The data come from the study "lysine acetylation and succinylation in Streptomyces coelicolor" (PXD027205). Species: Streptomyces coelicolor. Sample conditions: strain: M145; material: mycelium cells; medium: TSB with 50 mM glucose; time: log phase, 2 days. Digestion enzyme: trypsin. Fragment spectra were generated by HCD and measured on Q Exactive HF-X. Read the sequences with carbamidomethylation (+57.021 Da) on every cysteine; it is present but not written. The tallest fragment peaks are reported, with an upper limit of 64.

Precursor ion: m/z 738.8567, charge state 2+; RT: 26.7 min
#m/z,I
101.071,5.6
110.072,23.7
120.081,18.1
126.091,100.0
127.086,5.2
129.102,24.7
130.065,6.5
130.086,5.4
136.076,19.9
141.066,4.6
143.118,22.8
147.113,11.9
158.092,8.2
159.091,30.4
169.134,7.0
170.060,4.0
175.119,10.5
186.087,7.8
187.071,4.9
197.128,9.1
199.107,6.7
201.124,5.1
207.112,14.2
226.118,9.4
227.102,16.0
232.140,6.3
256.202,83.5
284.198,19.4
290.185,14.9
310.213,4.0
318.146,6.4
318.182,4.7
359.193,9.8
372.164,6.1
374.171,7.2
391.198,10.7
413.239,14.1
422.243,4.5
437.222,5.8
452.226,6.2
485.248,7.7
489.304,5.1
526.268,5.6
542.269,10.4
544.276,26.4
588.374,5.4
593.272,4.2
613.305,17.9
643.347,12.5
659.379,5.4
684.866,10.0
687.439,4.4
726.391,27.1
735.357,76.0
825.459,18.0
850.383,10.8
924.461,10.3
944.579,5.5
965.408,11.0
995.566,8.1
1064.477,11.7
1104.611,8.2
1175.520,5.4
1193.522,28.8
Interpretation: K[Acetyl]IEVDDPWGYGR
How sure: secure, 99%
Mods: acetylation on K1
Calculated monoisotopic mass: 1475.7045 Da
Share of listed intensity explained: 50%
Organism: Streptomyces coelicolor
Precursor neutral mass: 1475.699 Da
Order not fixed by the main ion series: K1-I2, P7-W8, G9-Y10
Fragment assignments: K(ac)-NH3 immonium 126.09; a2 256.20; y6 735.36; W immonium 159.09; y10 1193.52; a1 143.12; Y immonium 136.08; b2 284.20; b3 413.24; y9 1064.48; y8 965.41; y7 850.38; y1 175.12; y1-NH3 158.09; y2 232.14; y4 452.23; y10-H2O 1175.52